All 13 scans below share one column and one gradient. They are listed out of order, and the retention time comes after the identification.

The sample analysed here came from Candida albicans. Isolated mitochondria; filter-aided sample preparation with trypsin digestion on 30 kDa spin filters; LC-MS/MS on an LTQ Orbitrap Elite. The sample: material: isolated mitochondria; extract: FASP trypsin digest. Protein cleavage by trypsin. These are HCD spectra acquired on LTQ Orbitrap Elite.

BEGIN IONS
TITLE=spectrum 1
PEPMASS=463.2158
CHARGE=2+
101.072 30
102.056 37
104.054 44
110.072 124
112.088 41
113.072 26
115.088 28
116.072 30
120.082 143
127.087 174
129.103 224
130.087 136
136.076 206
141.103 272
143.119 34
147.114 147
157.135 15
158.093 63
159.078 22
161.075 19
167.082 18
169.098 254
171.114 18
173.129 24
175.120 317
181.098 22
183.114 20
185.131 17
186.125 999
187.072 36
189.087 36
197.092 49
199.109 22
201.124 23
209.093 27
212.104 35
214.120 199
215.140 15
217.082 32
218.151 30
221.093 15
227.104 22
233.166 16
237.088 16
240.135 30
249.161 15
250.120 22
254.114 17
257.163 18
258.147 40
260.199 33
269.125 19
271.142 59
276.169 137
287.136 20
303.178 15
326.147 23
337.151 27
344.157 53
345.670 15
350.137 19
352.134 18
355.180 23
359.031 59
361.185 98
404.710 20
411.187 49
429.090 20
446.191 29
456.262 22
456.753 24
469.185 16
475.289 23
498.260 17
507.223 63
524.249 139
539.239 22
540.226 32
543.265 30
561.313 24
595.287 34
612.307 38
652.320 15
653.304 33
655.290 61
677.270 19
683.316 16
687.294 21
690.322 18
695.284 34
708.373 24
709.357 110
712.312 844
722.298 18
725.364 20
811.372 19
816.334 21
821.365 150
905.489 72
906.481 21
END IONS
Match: NVGMYGER
Match probability: 99%
Peak annotations: 186.125 a2, 712.312 y6, 175.120 y1, 136.076 imm Y, 214.120 b2, 524.249 y4, 361.185 y3, 158.093 y1-NH3, 507.223 y4-NH3, 655.290 y5, 271.142 b3, 344.157 y3-NH3, 197.092 b2-NH3, 104.054 imm M, 112.088 imm R-NH3, 102.056 imm E, 187.072 int GE, 695.284 y6-NH3, 159.078 int GE-CO, 287.136 y2-NH3, 350.137 int YGE, 352.134 int GMY, 254.114 b3-NH3, 221.093 int YG
Elution time: 32.2 minutes

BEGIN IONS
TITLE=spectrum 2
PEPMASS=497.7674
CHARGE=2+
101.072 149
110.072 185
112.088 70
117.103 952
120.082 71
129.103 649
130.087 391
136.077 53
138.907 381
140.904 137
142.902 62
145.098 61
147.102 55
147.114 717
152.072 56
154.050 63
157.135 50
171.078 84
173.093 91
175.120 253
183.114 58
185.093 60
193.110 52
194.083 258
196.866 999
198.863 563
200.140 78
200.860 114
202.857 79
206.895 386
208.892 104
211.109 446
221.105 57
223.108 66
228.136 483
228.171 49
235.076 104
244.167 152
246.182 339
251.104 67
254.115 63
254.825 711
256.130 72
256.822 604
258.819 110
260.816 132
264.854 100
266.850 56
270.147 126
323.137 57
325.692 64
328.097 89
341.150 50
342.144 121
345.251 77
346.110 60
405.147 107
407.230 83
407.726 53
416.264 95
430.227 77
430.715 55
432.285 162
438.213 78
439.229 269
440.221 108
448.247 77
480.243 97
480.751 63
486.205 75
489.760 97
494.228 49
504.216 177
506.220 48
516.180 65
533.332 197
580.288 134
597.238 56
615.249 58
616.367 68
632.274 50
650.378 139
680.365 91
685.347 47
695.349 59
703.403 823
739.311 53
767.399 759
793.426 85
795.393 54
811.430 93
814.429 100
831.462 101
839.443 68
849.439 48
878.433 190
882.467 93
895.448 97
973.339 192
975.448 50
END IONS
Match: VQSM[Oxidation]TSVVK
Match probability: 99%
Peak annotations: 703.403 y7-CH4SO, 767.399 y7, 147.114 y1, 129.103 y1-H2O, 228.136 b2, 211.109 b2-NH3, 130.087 y1-NH3, 246.182 y2, 439.229 y8-H2O++, 533.332 y5, 878.433 y8-NH3, 432.285 y4, 101.072 imm Q, 831.462 y8-CH4SO, 680.365 y6, 200.140 a2, 345.251 y3, 616.367 y6-CH4SO, 632.274 b6-H2O, 228.171 y2-H2O
Elution time: 22.8 minutes

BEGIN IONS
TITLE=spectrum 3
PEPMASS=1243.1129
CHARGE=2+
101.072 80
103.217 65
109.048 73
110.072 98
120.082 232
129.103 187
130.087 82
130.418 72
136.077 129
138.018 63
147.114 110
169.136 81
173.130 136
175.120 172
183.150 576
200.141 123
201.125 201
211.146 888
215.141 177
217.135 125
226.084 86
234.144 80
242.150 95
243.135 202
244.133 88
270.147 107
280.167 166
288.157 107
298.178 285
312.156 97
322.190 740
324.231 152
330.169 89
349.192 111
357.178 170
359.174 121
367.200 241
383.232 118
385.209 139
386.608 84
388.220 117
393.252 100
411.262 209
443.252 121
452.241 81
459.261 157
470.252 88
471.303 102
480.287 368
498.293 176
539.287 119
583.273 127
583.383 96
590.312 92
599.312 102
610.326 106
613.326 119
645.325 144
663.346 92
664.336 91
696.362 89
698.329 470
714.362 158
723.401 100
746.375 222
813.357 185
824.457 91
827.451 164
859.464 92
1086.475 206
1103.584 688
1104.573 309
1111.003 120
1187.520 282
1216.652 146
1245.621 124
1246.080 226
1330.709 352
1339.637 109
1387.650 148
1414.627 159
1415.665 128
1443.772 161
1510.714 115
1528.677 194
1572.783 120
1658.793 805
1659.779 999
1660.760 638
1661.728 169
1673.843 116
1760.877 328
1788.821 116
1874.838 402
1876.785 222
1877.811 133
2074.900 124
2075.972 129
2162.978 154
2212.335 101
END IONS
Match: IPISSLSEPFNITC[Carbamidomethyl]IDFNDFR
Match probability: 99%
Peak annotations: 211.146 b2, 1658.793 y13, 322.190 y2, 183.150 a2, 698.329 y5, 1874.838 y15, 480.287 b5-H2O, 298.178 int PIS, 1187.520 y9, 120.082 imm F, 411.262 b4, 1086.475 y8, 813.357 y6, 498.293 b5, 175.120 y1, 280.167 int PIS-H2O, 827.451 b8, 1414.627 y11, 324.231 b3, 385.209 int PISS, 359.174 int PFN, 288.157 int ISS, 270.147 int ISS-H2O, 393.252 b4-H2O, 312.156 int LSE-H2O, 330.169 int LSE
Elution time: 166.7 minutes

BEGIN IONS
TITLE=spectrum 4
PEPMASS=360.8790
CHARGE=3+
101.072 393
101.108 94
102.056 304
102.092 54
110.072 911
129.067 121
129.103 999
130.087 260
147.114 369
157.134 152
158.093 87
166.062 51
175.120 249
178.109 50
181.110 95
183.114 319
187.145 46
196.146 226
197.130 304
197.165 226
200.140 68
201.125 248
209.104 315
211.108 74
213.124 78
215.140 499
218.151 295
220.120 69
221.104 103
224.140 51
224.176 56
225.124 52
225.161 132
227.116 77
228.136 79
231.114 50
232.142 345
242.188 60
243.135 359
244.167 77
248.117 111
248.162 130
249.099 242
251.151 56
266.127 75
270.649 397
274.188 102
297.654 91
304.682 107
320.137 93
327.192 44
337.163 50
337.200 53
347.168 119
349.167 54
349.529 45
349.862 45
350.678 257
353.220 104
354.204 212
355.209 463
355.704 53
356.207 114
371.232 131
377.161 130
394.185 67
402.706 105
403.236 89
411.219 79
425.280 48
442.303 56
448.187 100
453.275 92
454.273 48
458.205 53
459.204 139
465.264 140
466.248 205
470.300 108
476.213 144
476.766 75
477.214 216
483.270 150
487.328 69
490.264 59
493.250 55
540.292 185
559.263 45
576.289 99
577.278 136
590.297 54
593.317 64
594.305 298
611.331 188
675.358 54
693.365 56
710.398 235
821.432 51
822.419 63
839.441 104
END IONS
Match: KLEVQQHAK
Match probability: 99%
Peak annotations: 129.103 y1-H2O, 110.072 imm H, 355.209 y3, 101.072 imm Q, 147.114 y1, 102.056 imm E, 594.305 y5-NH3, 218.151 y2, 130.087 y1-NH3, 201.125 y2-NH3, 710.398 y6, 354.204 b3-NH3, 466.248 y4-NH3, 611.331 y5, 483.270 y4, 225.161 b2-NH3, 371.232 b3, 470.300 b4, 839.441 y7, 353.220 b3-H2O, 101.108 a1, 453.275 b4-NH3, 297.654 y5-NH3++, 411.219 y7-H2O++, 476.766 y8++, 200.140 y2-H2O, 394.185 int QQH, 822.419 y7-NH3, 242.188 b2, 693.365 y6-NH3, 442.303 a4, 224.176 b2-H2O, 355.704 y6++, 337.200 y3-H2O, 821.432 y7-H2O, 178.109 y3++, 337.163 int QHA
Elution time: 18.0 minutes

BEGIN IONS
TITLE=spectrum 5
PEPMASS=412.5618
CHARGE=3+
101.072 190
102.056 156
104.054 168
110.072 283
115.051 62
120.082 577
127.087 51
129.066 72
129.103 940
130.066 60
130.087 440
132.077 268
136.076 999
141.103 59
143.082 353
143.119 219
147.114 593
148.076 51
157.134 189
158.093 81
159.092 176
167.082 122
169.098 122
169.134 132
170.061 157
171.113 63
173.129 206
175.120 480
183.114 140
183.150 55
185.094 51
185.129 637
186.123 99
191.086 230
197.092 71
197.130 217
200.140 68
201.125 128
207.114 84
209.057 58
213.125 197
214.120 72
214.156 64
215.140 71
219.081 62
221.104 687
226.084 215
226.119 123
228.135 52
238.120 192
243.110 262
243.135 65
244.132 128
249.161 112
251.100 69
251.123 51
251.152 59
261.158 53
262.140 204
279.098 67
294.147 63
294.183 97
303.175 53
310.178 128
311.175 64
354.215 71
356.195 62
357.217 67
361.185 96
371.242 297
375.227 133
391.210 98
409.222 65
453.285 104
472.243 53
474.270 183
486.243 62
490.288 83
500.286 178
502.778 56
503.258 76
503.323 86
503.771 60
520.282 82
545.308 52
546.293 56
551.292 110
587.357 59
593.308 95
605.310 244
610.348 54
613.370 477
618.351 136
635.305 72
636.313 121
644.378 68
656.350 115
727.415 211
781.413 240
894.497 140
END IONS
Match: VNQLYDKLDK
Match probability: 99%
Peak annotations: 136.076 imm Y, 129.103 y1-H2O, 147.114 y1, 130.087 y1-NH3, 781.413 y6, 262.140 y2, 101.072 imm Q, 894.497 y7, 618.351 y5, 375.227 y3, 244.132 y2-H2O, 186.123 a2, 391.210 y6++, 503.323 y4, 520.282 int LYDK, 214.120 b2, 197.092 b2-NH3, 357.217 y3-H2O, 356.195 int NQL, 502.778 y8-H2O++, 472.243 int DKLD
Elution time: 44.1 minutes

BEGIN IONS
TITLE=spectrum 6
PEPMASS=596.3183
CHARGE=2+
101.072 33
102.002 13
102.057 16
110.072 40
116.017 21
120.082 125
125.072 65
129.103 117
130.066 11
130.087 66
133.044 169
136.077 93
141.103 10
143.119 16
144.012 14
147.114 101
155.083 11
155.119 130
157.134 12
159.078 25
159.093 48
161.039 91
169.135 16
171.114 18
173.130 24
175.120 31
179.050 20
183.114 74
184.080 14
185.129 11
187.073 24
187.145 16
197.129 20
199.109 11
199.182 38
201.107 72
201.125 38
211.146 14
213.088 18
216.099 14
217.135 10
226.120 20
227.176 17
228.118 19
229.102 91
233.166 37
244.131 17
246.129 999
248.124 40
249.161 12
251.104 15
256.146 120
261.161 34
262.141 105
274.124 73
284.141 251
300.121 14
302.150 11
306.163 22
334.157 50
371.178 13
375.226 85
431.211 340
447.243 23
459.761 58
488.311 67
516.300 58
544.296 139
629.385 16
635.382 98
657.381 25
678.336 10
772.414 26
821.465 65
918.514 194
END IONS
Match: C[Carbamidomethyl]LPWFIIDK
Match probability: 99%
Peak annotations: 246.129 a2, 431.211 int PWF, 284.141 int PW, 918.514 y7, 133.044 a1, 544.296 int LPWF, 120.082 imm F, 256.146 int PW-CO, 129.103 y1-H2O, 262.141 y2, 147.114 y1, 635.382 y5, 375.226 y3, 274.124 b2, 488.311 y4, 130.087 y1-NH3, 821.465 y6, 459.761 y7++, 516.300 y8++, 334.157 int WF, 159.093 imm W, 199.182 int II-CO, 233.166 int FI-CO, 261.161 int FI, 657.381 int PWFII, 447.243 int WFI, 306.163 int WF-CO, 227.176 int II, 244.131 y2-H2O, 211.146 int LP, 371.178 b3
Elution time: 135.1 minutes

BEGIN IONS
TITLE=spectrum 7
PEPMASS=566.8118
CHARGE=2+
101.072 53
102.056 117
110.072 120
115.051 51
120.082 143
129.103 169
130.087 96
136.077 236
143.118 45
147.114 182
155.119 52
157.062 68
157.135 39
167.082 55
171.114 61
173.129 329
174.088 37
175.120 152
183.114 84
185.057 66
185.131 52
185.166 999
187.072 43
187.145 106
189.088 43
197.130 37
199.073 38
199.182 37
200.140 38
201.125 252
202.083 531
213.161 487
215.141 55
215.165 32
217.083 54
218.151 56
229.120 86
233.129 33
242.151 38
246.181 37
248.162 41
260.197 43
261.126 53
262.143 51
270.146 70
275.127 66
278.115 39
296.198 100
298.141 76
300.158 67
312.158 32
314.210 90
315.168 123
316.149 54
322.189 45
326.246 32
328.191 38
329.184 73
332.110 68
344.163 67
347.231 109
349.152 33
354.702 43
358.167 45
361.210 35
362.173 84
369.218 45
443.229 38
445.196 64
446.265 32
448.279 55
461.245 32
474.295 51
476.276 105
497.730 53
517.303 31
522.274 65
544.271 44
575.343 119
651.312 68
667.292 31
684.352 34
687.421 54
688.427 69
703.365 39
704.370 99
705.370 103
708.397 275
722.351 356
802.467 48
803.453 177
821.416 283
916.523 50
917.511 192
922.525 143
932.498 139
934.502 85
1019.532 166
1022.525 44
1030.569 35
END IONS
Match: LSEDIVESLK
Match probability: 99%
Peak annotations: 173.129 a2, 201.125 b2, 147.114 y1, 803.453 y7, 129.103 y1-H2O, 1019.532 y9, 932.498 y8, 575.343 y5, 102.056 imm E, 347.231 y3, 476.276 y4, 130.087 y1-NH3, 183.114 b2-H2O, 688.427 y6, 445.196 b4, 260.197 y2, 312.158 b3-H2O
Likely co-fragmented peptide: VLDSLQLVDK (2+, m/z 565.33): 213.161 b2, 262.143 y2, 328.191 b3, 361.210 y3, 474.295 y4, 802.467 y7
Elution time: 79.0 minutes

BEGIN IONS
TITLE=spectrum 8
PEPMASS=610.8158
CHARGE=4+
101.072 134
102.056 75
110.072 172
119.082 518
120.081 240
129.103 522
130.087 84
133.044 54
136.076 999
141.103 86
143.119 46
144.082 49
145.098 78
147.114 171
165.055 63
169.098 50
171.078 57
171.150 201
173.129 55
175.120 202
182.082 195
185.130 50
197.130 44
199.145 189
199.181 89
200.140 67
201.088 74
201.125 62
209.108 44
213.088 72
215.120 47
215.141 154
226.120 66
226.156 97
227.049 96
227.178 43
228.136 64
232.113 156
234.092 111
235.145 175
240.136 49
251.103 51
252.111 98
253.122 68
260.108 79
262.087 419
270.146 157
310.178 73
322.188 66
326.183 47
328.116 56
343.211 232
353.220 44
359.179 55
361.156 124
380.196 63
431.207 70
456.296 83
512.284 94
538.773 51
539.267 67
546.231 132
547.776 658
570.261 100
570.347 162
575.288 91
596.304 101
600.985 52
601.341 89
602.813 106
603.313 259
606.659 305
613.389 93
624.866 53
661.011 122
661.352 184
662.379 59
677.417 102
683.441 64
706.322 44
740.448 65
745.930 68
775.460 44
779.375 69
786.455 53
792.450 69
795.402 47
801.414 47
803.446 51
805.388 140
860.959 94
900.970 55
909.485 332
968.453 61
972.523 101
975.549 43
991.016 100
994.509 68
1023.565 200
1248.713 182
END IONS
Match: TC[Carbamidomethyl]VVYPDDNKPKPGEGLNLPAR
Match probability: 99%
Peak annotations: 136.076 imm Y, 262.087 b2, 909.485 y17++, 606.659 y17+++, 343.211 y3, 175.120 y1, 1023.565 y10, 1248.713 y12, 361.156 b3, 661.011 y18+++, 234.092 a2, 991.016 y18++, 512.284 y10++, 860.959 y16++, 456.296 y4, 102.056 imm E, 745.930 y14++, 740.448 y7, 328.116 int PDD, 900.970 y17-NH3++, 359.179 int C[Carbamidomethyl]VV, 133.044 imm C(cam), 624.866 y12++, 803.446 y15++, 326.183 y3-NH3
Elution time: 65.3 minutes

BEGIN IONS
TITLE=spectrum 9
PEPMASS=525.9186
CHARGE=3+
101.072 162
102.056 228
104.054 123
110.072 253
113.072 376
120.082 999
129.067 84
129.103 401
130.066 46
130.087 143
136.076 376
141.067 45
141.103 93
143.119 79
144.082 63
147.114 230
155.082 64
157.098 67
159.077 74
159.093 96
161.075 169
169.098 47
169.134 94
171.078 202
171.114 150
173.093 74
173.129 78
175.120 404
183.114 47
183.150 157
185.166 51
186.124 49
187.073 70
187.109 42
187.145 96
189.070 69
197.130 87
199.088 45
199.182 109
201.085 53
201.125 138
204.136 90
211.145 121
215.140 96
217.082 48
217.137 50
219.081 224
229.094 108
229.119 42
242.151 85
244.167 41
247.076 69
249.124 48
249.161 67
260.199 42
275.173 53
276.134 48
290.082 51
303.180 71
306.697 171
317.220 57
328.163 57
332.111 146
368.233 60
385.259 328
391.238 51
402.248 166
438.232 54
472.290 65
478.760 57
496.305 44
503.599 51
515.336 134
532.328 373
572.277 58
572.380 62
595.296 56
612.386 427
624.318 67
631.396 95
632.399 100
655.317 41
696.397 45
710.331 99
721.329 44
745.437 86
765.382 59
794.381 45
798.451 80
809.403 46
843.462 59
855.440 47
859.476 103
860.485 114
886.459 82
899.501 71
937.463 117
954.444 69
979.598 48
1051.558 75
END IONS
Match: DMTDDVTGEPLVQR
Match probability: 99%
Peak annotations: 612.386 y5, 175.120 y1, 102.056 imm E, 219.081 a2, 306.697 y5++, 402.248 y3, 101.072 imm Q, 515.336 y4, 104.054 imm M, 798.451 y7, 303.180 y2, 899.501 y8, 247.076 b2
Elution time: 78.2 minutes

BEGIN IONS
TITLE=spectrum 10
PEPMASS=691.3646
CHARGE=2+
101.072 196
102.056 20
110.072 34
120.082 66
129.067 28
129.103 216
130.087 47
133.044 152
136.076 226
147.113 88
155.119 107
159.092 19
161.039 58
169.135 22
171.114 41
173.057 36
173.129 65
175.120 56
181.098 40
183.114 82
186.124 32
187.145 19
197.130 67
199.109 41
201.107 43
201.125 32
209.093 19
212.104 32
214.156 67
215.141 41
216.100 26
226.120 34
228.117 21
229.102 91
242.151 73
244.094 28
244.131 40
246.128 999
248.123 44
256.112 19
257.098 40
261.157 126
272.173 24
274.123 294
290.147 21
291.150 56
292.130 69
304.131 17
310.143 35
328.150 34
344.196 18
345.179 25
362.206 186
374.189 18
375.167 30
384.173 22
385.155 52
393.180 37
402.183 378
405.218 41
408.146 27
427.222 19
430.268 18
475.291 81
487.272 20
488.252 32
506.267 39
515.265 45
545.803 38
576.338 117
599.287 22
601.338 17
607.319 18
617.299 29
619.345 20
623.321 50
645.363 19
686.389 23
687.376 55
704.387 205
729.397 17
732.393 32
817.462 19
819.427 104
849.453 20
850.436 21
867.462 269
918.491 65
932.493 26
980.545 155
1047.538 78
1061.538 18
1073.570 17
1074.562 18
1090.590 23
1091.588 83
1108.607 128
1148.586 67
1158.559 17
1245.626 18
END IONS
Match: C[Carbamidomethyl]LQIYQTLTNK
Match probability: 99%
Peak annotations: 246.128 a2, 402.183 b3, 274.123 b2, 867.462 y7, 136.076 imm Y, 129.103 y1-H2O, 101.072 imm Q, 362.206 y3, 980.545 y8, 133.044 a1, 1108.607 y9, 261.157 y2, 576.338 y5, 147.113 y1, 1091.588 y9-NH3, 475.291 y4, 242.151 int LQ, 292.130 int YQ, 197.130 int TL-H2O, 214.156 int LQ-CO, 687.376 y6-NH3, 385.155 b3-NH3, 130.087 y1-NH3, 515.265 b4, 405.218 int QIY, 215.141 int TL, 244.131 y2-NH3, 506.267 int IYQT, 545.803 y9-H2O++, 393.180 int YQT, 375.167 int YQT-H2O, 216.100 int TN, 345.179 y3-NH3, 686.389 y6-H2O, 1090.590 y9-H2O, 384.173 b3-H2O, 850.436 y7-NH3, 487.272 a4, 849.453 y7-H2O, 187.145 int TL-CO, 256.112 b2-H2O, 344.196 y3-H2O, 374.189 a3
Elution time: 81.6 minutes

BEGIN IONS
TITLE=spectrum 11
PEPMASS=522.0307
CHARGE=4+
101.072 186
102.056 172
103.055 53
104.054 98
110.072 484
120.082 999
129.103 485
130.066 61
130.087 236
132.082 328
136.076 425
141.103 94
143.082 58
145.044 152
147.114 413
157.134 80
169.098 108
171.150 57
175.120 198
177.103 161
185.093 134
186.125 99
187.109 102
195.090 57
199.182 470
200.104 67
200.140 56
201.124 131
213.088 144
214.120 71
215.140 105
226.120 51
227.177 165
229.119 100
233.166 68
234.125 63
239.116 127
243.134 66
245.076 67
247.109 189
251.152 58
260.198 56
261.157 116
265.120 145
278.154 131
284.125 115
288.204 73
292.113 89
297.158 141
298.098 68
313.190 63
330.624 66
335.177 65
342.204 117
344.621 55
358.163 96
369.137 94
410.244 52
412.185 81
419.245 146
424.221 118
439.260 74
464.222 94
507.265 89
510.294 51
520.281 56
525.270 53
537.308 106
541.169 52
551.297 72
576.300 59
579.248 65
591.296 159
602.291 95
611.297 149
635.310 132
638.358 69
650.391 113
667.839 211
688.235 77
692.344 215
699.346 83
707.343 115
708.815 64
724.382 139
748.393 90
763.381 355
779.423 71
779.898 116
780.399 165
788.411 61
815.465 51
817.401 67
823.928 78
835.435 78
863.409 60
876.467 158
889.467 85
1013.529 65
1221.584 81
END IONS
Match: IIDPAQLIEEQKKDEGMK
Match probability: 99%
Peak annotations: 129.103 y1-H2O, 199.182 a2, 147.114 y1, 130.087 y1-NH3, 667.839 y11++, 101.072 imm Q, 102.056 imm E, 780.399 y13-NH3++ iso1, 227.177 b2, 611.297 y10++, 297.158 int PAQ, 724.382 y12++, 278.154 y2, 342.204 b3, 779.898 y13-NH3++, 284.125 int DPA, 707.343 y6, 104.054 imm M, 602.291 y10-H2O++, 464.222 y4, 1221.584 y10, 412.185 int DPAQ, 823.928 y14++, 835.435 y7, 439.260 b4, 638.358 b6, 335.177 y3, 579.248 y5, 313.190 int AQL, 788.411 y13++, 410.244 int PAQL, 510.294 b5
Elution time: 89.7 minutes

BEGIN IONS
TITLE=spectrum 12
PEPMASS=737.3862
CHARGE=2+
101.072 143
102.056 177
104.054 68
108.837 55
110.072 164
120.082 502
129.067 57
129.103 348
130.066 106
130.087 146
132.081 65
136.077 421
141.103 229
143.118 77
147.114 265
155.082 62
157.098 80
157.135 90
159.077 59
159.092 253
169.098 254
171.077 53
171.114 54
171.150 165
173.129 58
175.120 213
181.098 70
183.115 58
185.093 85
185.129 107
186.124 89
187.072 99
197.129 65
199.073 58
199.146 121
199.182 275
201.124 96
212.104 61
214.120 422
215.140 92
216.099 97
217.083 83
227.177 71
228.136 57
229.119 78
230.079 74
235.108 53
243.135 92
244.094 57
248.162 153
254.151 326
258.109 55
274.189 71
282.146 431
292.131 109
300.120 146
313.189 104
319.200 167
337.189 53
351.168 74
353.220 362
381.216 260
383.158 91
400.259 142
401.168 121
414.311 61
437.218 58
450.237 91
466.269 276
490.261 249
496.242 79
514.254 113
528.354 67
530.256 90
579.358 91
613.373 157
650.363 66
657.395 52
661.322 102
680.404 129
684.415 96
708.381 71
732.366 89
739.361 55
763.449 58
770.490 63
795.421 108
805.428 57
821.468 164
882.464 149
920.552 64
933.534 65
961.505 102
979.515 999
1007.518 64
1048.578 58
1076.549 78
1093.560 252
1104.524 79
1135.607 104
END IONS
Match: [Gln->pyro-Glu]-QAVVNPSDTLFATK
Match probability: 99%
Peak annotations: 979.515 y9, 120.082 imm F, 282.146 b3, 353.220 a4, 129.103 y1-H2O, 254.151 a3, 466.269 y4, 147.114 y1, 381.216 b4, 1093.560 y10, 490.261 y9++, 319.200 y3, 248.162 y2, 882.464 y8, 300.120 int PSD, 130.087 y1-NH3, 101.072 imm Q, 680.404 y6, 401.168 int PSDT, 514.254 int PSDTL, 313.189 int VVN, 661.322 int PSDTLF, 961.505 y9-H2O, 579.358 y5, 155.082 a2
Elution time: 112.1 minutes

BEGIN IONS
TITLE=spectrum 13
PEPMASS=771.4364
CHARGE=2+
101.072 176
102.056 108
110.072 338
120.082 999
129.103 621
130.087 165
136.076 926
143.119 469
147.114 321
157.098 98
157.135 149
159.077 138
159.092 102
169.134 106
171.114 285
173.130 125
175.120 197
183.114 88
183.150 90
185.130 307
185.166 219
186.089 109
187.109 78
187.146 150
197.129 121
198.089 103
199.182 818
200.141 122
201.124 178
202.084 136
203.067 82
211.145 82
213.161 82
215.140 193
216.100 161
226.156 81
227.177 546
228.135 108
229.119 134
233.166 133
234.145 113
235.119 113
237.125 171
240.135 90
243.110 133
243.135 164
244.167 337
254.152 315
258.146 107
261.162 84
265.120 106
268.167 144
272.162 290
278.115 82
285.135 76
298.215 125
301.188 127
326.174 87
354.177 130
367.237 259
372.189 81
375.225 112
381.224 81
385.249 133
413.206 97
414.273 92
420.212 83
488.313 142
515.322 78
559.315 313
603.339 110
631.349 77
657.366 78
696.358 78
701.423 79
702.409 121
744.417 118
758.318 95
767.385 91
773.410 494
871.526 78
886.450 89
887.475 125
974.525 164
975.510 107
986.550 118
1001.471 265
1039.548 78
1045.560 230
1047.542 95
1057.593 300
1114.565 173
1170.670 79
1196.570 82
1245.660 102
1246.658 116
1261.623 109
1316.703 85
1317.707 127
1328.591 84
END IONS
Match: GVNTLADAVSVTLGPK
Match probability: 95%
Peak annotations: 129.103 a2, 244.167 y2, 147.114 y1, 1057.593 y11, 130.087 y1-NH3, 354.177 b4-H2O, 301.188 y3, 986.550 y10, 157.098 b2, 414.273 y4, 372.189 b4, 226.156 y2-H2O, 1170.670 y12, 701.423 y7, 515.322 y5, 871.526 y9
Elution time: 122.6 minutes